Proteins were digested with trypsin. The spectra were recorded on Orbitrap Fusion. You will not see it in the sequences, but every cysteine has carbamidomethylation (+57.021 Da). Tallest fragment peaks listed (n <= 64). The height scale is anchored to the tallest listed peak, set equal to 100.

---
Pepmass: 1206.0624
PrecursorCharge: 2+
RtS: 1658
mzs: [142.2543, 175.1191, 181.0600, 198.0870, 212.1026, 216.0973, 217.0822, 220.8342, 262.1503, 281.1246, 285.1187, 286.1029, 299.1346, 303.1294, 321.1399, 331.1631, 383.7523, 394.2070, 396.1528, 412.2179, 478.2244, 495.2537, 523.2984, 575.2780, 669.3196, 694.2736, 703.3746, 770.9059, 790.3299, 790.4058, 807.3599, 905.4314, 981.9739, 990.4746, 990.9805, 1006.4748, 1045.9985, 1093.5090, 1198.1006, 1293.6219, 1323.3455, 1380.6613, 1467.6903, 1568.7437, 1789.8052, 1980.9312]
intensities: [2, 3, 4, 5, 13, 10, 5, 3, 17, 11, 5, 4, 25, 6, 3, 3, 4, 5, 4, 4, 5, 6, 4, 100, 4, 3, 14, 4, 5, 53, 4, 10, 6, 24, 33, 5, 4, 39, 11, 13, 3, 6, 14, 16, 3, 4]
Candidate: ESSQPNSLTSSSISTDSKPSESR, probability 0.99
Mods: none | Chemical formula: C95H159N29O44 | Precursor mass error: +0.3 ppm | Share of listed intensity explained: 86% | Backbone bonds with an ion: 15 of 22 | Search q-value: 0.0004 | Stretches of unproven order: E1-S2, S3-Q4, P5-L8, S12-I13, S20-E21
Fragment annotation:
575.2780,y(5)
790.4058,y(7)
1093.5090,y(10)
990.9805,y(19)++ isotope
299.1346,PNS internal
990.4746,y(19)++
262.1503,y(2)
1568.7437,y(15)
1467.6903,y(14)
703.3746,y(6)
212.1026,PN internal
1293.6219,y(12)
281.1246,PNS-H2O internal
905.4314,y(8)
216.0973,SQ internal
303.1294,SSQ internal
981.9739,y(19)-NH3++
1380.6613,y(13)
1006.4748,y(9)
198.0870,SQ-H2O internal
285.1187,SSQ-H2O internal
478.2244,y(4)
217.0822,b(2)
1045.9985,y(20)-NH3++
412.2179,PNSL internal
286.1029,b(3)-H2O
175.1191,y(1)
331.1631,DSK internal